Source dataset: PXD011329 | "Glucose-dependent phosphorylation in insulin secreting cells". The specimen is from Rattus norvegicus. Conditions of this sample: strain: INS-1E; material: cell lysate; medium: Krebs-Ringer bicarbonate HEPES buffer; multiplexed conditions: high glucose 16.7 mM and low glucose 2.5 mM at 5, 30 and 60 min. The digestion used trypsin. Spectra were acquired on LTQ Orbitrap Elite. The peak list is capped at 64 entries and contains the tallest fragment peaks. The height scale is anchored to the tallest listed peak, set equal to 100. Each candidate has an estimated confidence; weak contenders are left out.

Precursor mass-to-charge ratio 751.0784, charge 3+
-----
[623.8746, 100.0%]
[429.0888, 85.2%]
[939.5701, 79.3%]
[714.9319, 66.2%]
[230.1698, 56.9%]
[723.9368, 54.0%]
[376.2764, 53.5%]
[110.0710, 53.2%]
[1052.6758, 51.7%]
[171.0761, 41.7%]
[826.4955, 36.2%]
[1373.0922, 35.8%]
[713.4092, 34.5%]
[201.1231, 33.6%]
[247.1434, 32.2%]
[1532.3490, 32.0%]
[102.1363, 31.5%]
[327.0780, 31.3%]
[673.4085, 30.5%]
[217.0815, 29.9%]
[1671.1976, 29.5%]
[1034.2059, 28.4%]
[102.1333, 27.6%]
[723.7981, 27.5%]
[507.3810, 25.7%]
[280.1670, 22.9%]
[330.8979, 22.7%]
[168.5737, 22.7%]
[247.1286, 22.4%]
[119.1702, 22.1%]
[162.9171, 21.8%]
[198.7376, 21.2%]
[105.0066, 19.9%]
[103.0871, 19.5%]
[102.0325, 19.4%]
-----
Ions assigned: y2 (247.1286); b5 (713.4092); b6 (826.4955); b7 (939.5701); b8 (1052.6758); b10++ (623.8746); b11++ (673.4085); b12++ (723.9368); b12-H2O++ (714.9319); imm H (110.0710); tag ion (230.1698)
Top candidate: (+229.16)-DLGPTLLIHGVTPVTC(+57.02)TDL
How sure: 90%
PTMs: a TMT 6/10/11-plex tag on the N-terminus and carbamidomethylation on C16 | Molecular formula: C97[13C]4H168N23[15N]O31S | Calculated mass: 2250.2133 Da | Precursor error: +0.0 ppm | Share of listed intensity explained: 44% | Protein match: Solute carrier family 12 member 9 (Slc12a9, Q66HR0) | Residues: 896-914 | Species: Rattus norvegicus | Neutral mass: 2250.213 Da | Order taken from the database: D1-T5, H9-G10, P13-T17, D18-L19